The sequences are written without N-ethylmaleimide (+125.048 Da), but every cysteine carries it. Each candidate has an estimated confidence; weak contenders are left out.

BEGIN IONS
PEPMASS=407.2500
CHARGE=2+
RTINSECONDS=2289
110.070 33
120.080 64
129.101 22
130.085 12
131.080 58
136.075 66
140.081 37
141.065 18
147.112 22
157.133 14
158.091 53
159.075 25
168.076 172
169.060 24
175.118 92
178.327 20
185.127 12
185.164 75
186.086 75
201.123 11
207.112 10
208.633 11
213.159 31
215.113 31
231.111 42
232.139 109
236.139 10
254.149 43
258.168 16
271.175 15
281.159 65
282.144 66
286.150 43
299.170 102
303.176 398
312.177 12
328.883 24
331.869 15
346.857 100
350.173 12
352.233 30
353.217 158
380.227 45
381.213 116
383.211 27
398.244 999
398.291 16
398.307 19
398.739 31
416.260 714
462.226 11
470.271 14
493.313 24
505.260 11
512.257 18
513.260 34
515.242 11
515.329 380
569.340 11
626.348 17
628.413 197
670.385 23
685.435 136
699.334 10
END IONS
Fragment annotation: 175.12 y1 | 232.14 y2 | 303.18 y3 | 416.26 y4 | 208.63 y4 2+ | 515.33 y5 | 258.17 y5 2+ | 628.41 y6 | 685.44 y7 | 186.09 b2 | 299.17 b3 | 215.11 y2-NH3 | 286.15 y3-NH3 | 168.08 b2-H2O | 169.06 b2-NH3 | 281.16 b3-H2O | 282.14 b3-NH3 | 380.23 b4-H2O | 381.21 b4-NH3 | 493.31 b5-H2O | 158.09 a2 | 271.18 a3 | 398.74 prec-NH3 2+ | 157.13 internal IA-CO | 185.13 internal IA | 185.16 internal LV-CO | 213.16 internal LV
Proposed peptide: QGLVIAGR
Certainty: 65%
Lower-ranked matches: QGLVLAGR, 30%
Mass alone cannot separate the I and L versions.

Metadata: Species listed for the study: Yarrowia lipolytica and Rhodotorula toruloides. The sample: strain: IFO0880; material: cells; method: label-free data-dependent acquisition, Orbitrap Fusion Lumos. Digestion of the proteins employed trypsin. The fragments were produced by HCD.